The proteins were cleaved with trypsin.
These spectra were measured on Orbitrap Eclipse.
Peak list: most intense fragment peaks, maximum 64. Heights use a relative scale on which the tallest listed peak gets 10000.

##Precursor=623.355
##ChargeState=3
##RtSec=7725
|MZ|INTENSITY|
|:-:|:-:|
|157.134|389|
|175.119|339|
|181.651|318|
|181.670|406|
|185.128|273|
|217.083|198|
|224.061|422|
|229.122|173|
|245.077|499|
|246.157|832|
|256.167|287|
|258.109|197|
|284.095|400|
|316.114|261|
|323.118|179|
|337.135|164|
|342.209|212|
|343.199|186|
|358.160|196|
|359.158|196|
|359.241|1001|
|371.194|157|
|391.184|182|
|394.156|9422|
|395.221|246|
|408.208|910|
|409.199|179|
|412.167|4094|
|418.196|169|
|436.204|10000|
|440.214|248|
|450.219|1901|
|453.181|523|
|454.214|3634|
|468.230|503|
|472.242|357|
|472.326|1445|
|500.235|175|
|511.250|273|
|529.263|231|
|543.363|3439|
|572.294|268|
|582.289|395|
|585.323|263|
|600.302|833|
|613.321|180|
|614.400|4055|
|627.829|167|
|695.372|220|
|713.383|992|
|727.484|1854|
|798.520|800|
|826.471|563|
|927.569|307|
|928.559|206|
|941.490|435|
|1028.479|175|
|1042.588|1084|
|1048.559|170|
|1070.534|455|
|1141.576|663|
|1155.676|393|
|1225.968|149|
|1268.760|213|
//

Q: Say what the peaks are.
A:
| m/z | ion |
|---|---|
| 175.119 | y1 +R |
| 246.157 | y2 +A |
| 359.241 | y3 +L |
| 472.326 | y4 +L |
| 543.363 | y5 +A |
| 614.400 | y6 +A |
| 727.484 | y7 +L |
| 798.520 | y8 +A |
| 927.569 | y9 +E |
| 1042.588 | y10 +D |
| 1155.676 | y11 +I |
| 1268.760 | y12 +L |
| 343.199 | b4 |
| 529.263 | b6 +DA |
| 600.302 | b7 +A |
| 713.383 | b8 +L |
| 826.471 | b9 +I |
| 941.490 | b10 +D |
| 1070.534 | b11 +E |
| 1141.576 | b12 +A |
| 440.214 | b5-H2O |
| 511.250 | b6-H2O |
| 582.289 | b7-H2O |
| 695.372 | b8-H2O |
| 256.167 | internal AAL |
| 258.109 | internal DAA |
| 316.114 | internal DEA |
| 358.160 | internal IDE |
| 359.158 | internal TDAA |
| 371.194 | internal DAAL |

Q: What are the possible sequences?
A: AGITDAALIDEALAALLAR
Confidence in the match: confident, 99%
Not ruled out: -

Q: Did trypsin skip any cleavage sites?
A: No site was missed.

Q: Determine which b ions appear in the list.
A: b4, b6, b7, b8, b9, b10, b11 and b12.